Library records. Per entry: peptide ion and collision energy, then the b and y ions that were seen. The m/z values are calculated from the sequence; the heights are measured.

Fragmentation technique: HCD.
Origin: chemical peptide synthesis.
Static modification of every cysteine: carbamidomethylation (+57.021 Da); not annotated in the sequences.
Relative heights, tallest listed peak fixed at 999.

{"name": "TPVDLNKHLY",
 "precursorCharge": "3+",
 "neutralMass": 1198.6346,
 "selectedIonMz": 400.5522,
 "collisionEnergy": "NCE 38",
 "Mz": [182.081, 199.108, 280.663, 295.165, 298.176, 337.685, 394.227, 413.203, 432.224, 451.740, 453.246, 501.274, 526.287, 549.801, 560.319, 640.330, 674.362, 787.446, 902.473, 1001.541],
 "intensity": [910, 225, 11, 353, 47, 44, 274, 219, 999, 174, 41, 84, 22, 15, 250, 22, 199, 188, 202, 51],
 "annotation": ["y1+", "b2+", "y4++", "y2+", "b3+", "y5++", "y6++", "b4+", "y3+", "y7++", "b8++", "y8++", "b5+", "y9++", "y4+", "b6+", "y5+", "y6+", "y7+", "y8+"]}

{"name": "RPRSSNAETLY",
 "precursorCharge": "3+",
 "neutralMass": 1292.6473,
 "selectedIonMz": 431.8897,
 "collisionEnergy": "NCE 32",
 "Mz": [182.081, 254.161, 295.165, 349.688, 385.207, 449.728, 500.252, 556.794, 698.369, 769.406, 898.449, 999.497],
 "intensity": [770, 18, 35, 49, 120, 999, 956, 143, 13, 17, 47, 28],
 "annotation": ["y1+", "b2+", "y2+", "b6++", "b7++", "b8++", "b9++", "b10++", "b6+", "b7+", "b8+", "b9+"]}

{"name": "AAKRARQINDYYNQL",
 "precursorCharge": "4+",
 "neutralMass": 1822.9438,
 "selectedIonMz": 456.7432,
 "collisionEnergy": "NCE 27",
 "Mz": [132.102, 143.081, 260.160, 271.176, 337.205, 375.548, 429.902, 448.283, 484.257, 505.304, 522.271, 562.818, 564.957, 644.349, 725.881, 782.903],
 "intensity": [160, 10, 5, 8, 30, 418, 163, 10, 46, 40, 90, 833, 31, 999, 412, 153],
 "annotation": ["y1+", "b2+", "y2+", "b3+", "b9+++", "b10+++", "b11+++", "b8++", "b12+++", "b9++", "b13+++", "b10++", "b14+++", "b11++", "b12++", "b13++"]}

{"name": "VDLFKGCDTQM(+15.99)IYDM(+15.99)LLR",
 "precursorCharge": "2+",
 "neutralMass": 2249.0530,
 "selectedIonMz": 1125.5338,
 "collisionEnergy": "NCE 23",
 "Mz": [175.119, 328.187, 475.255, 548.323, 663.349, 826.413, 888.410, 935.429, 961.944, 1018.486, 1430.665, 1647.718, 1702.745],
 "intensity": [114, 98, 107, 214, 65, 70, 251, 205, 141, 999, 65, 327, 208],
 "annotation": ["y1+", "b3+", "b4+", "y4+", "y5+", "y6+", "y14++", "b8+", "y15++", "y16++", "y11+", "y13+", "b14+"]}

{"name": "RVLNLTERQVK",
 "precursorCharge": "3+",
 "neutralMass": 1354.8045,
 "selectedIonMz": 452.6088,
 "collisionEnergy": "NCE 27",
 "Mz": [147.113, 242.156, 246.181, 256.177, 265.674, 330.195, 349.221, 369.261, 380.719, 437.261, 483.304, 491.793, 494.283, 530.341, 550.825, 555.823, 596.388, 600.359, 605.357, 659.383, 697.436, 760.431, 826.478, 873.515],
 "intensity": [241, 22, 48, 23, 84, 21, 20, 90, 91, 57, 560, 148, 23, 43, 43, 581, 235, 39, 999, 229, 16, 241, 62, 21],
 "annotation": ["y1+", "b4++", "y2+", "b2+", "y4++", "y5++", "b6++", "b3+", "y6++", "y7++", "b4+", "b8++", "y8++", "y4+", "y9++", "b9++", "b5+", "y10++", "b10++", "y5+", "b6+", "y6+", "b7+", "y7+"]}